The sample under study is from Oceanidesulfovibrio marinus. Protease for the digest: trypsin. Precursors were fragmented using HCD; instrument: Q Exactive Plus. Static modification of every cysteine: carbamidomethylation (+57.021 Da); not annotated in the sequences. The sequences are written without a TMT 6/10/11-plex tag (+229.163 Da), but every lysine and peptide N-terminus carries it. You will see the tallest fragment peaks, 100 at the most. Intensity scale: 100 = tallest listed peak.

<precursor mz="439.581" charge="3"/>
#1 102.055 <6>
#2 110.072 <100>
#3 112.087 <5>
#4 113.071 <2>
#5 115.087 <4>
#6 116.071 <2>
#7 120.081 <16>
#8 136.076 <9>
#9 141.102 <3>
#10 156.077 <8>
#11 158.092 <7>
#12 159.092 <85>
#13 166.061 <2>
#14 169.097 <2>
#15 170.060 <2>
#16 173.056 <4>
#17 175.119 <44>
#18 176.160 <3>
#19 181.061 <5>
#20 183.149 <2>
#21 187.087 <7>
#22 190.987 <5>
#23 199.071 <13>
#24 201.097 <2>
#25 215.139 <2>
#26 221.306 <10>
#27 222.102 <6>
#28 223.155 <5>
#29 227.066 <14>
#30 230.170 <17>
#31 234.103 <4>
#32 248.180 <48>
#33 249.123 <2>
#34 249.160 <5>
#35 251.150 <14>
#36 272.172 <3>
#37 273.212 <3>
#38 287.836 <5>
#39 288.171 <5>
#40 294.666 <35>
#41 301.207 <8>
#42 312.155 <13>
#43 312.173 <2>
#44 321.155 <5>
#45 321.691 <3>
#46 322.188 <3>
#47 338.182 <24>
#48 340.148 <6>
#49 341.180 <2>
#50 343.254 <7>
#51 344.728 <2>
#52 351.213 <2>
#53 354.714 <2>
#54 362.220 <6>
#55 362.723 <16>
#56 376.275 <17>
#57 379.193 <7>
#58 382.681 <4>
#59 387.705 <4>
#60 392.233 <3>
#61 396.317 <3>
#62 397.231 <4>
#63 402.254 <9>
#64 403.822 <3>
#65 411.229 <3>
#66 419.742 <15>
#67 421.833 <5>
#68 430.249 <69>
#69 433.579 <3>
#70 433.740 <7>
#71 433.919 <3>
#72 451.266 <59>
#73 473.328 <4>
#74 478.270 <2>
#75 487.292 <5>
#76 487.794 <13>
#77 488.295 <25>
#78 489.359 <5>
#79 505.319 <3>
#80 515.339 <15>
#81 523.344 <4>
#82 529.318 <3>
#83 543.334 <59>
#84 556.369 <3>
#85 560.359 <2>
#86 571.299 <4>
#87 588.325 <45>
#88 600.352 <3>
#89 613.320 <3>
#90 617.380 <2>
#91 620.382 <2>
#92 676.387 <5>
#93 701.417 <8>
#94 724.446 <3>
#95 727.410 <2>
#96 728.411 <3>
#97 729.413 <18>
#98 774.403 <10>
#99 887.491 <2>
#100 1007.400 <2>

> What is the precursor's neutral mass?
Subtract 1.00728 from the m/z and multiply the result by 3: 1315.721 Da.

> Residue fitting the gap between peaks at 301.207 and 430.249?
Subtraction gives 129.042, which matches the residue mass of glutamate (E) (129.043).

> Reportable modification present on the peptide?
No, nothing to report.

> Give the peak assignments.
- y1 +R, 175.119
- y2 +Y, 338.182
- y3 +L, 451.266
- y4 +H, 588.325
- y4++, 294.666
- y5 +W, 774.403
- y5++, 387.705
- y6 +I, 887.491
- b1 +A, 301.207
- b2 +E, 430.249
- b3 +I, 543.334
- b4 +W, 729.413
- b5++ +H, 433.740
- y1-NH3, 158.092
- y2-NH3, 321.155
- y4-NH3, 571.299
- y5-NH3++, 379.193
- a1, 273.212
- a2, 402.254
- a3, 515.339
- a4, 701.417
- parent-H2O+++, 433.579
- internal HL-CO, 223.155
- internal HL, 251.150
- E immonium, 102.055
- H immonium, 110.072
- R-NH3 immonium, 112.087
- Y immonium, 136.076
- W immonium, 159.092
- tag ion, 230.170

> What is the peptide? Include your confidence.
{"AEIWHLYR": 0.99}

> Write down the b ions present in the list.
b1, b2, b3, b4 and b5.

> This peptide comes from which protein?
Magnesium transporter MgtE (mgtE, A0ABX6NEP2), residues 149 to 156.